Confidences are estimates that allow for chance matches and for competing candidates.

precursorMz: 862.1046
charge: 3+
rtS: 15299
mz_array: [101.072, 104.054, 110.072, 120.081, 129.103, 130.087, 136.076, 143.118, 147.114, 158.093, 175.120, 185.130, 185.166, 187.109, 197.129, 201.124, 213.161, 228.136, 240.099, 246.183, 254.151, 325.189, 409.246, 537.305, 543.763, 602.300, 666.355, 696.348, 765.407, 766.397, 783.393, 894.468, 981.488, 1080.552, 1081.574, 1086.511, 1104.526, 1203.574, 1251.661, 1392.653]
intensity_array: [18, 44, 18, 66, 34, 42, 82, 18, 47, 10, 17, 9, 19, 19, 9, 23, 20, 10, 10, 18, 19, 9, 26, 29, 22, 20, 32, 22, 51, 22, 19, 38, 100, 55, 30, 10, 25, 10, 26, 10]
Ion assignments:
147.114: y1 +K
246.183: y2 +V
409.246: y3 +Y
537.305: y4 +Q
666.355: y5 +E
765.407: y6 +V
894.468: y7 +E
981.488: y8 +S
1080.552: y9 +V
254.151: b3 +GPV
325.189: b4 +A
696.348: b7 +LEE
783.393: b8 +S
1104.526: b11 +YSA
1203.574: b12 +V
129.103: y1-H2O
130.087: y1-NH3
1086.511: b11-H2O
185.130: internal-AL
185.166: internal-IV-CO
187.109: internal-VS
197.129: internal-PV
213.161: internal-IV
101.072: immonium Q
104.054: immonium M
136.076: immonium Y
Likeliest peptide: GPVALEESYSAVMGIVSEVEQYVK (confidence 99%)
Formula: C115H182N26O39S
Calculated mass: 2583.2778 Da
Error: +5.5 ppm
Protein match: Cytoplasmic dynein 1 heavy chain 1 (DYNC1H1, Q14204)
Protein positions: 1029-1052
Taxon: Homo sapiens
Measured neutral mass: 2583.292 Da

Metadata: The sample originates from Homo sapiens. Recorded for this sample: material: cell line; strain: OVCA433. Fragment ions were generated by HCD.